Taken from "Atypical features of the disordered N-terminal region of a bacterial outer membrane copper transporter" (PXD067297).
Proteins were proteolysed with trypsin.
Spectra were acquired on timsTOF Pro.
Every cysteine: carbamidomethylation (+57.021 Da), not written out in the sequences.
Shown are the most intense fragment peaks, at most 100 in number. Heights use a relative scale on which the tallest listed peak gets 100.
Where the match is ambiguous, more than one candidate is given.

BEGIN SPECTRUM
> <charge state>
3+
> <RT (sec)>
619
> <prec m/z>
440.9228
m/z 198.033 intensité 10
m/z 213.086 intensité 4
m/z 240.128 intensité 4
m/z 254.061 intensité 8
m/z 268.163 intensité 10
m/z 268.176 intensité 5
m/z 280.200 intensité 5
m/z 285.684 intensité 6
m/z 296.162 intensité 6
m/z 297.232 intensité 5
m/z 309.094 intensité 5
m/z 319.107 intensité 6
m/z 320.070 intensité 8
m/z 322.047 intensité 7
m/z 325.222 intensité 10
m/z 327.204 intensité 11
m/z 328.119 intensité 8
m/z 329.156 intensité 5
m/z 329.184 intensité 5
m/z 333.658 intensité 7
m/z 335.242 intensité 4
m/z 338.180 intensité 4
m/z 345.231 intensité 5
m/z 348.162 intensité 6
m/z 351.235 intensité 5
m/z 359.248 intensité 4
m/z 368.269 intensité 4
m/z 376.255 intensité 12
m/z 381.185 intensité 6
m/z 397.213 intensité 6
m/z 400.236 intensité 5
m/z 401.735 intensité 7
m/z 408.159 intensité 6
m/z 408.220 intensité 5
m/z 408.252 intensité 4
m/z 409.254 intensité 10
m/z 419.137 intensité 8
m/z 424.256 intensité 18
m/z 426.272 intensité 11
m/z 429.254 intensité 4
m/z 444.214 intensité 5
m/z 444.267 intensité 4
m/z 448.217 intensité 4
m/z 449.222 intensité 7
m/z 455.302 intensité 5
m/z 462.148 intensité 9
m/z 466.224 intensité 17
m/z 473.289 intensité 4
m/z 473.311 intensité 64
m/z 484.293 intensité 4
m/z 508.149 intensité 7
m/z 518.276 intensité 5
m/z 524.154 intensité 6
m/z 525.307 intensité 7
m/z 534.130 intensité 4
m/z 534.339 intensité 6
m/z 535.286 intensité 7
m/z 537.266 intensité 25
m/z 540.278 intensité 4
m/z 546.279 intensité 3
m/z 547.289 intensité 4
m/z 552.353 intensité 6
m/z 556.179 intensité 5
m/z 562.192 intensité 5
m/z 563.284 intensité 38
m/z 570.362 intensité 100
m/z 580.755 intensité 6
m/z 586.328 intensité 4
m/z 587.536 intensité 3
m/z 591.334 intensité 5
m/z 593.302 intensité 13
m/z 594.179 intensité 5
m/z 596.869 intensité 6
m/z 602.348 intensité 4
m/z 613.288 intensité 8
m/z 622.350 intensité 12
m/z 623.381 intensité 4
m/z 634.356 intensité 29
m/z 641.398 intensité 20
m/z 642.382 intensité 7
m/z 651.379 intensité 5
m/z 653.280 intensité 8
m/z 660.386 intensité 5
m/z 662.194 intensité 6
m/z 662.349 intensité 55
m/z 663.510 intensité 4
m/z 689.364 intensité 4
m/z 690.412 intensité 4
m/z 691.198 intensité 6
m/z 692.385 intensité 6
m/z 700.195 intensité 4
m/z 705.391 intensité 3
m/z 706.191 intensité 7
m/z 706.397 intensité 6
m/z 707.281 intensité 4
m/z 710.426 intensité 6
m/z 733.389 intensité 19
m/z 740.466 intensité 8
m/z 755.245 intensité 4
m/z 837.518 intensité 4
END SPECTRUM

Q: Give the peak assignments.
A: 570.362 (y5), 473.311 (y4), 662.349 (b6-H2O), 563.284 (b5-H2O), 641.398 (y6), 733.389 (b7-H2O), 424.256 (int PPTK), 466.224 (b4-H2O), 376.255 (y3), 327.204 (int PTK), 268.163 (int PVA), 325.222 (int KPV), 740.466 (y7), 285.684 (y5^2), 296.162 (int PPT), 552.353 (y5-H2O), 455.302 (y4-H2O), 837.518 (y8), 623.381 (y6-H2O)

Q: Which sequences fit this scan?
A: EPEKPVAPPTKK (99%)

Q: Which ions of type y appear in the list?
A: y3, y4, y5, y6, y7 and y8.

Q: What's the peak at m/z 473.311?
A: The ion observed at m/z 473.311 is y4. It represents the last 4 residues (PTKK), charge 1+.